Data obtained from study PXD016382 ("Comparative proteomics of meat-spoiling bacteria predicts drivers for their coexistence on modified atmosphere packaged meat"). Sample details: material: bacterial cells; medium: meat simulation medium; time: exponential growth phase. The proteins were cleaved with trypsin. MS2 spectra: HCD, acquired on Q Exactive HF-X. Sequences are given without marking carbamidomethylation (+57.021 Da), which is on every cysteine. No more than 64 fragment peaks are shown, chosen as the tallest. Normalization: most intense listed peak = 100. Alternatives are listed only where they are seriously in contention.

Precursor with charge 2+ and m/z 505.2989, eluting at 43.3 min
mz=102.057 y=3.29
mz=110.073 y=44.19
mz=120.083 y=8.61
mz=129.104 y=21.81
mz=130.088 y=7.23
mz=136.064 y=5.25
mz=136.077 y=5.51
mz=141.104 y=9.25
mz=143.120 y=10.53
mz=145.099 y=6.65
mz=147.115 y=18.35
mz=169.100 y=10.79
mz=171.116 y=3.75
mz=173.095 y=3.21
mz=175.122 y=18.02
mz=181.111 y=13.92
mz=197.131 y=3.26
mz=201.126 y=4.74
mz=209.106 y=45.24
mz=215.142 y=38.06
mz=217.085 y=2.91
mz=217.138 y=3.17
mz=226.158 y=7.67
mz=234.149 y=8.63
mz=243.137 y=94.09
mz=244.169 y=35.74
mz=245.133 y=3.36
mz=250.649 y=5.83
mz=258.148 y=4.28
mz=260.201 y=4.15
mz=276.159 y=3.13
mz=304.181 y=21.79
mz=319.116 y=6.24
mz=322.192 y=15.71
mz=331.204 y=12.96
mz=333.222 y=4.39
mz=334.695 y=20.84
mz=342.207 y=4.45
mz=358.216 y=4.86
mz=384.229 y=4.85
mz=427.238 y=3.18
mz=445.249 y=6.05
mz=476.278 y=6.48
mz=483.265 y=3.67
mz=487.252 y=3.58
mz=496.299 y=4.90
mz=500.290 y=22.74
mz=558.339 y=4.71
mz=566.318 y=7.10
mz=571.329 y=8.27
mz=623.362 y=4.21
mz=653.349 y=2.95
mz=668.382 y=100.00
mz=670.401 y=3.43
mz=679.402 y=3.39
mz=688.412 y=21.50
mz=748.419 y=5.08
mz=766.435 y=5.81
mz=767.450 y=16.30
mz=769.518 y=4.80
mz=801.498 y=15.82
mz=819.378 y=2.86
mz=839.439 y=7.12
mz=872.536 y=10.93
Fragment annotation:
- y1 +K, 147.115
- y2 +P, 244.169
- y3 +S, 331.204
- y6 +PFL, 688.412
- y7 +L, 801.498
- y8 +A, 872.536
- b2 +HA, 209.106
- b3 +L, 322.192
- b5 +PF, 566.318
- b6 +L, 679.402
- b7 +S, 766.435
- y1-18, 129.104
- y1-17, 130.088
- y2-18, 226.158
- y6-18, 670.401
- b3-18, 304.181
- b7-18, 748.419
- a2, 181.111
- precursor-18(2+), 496.299
- LPF internal, 358.216
- PFLS internal, 445.249
- immonium H, 110.073
- immonium F, 120.083
Candidates:
1. HALPFLSPK	very likely
Modifications: none
Chemical formula: C49H76N12O11
Theoretical neutral mass: 1008.5757 Da
Explained intensity: 41%
Bonds covered: 7 of 8
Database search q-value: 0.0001
Neutral mass: 1008.583 Da
Order not fixed by the main ion series: P4-F5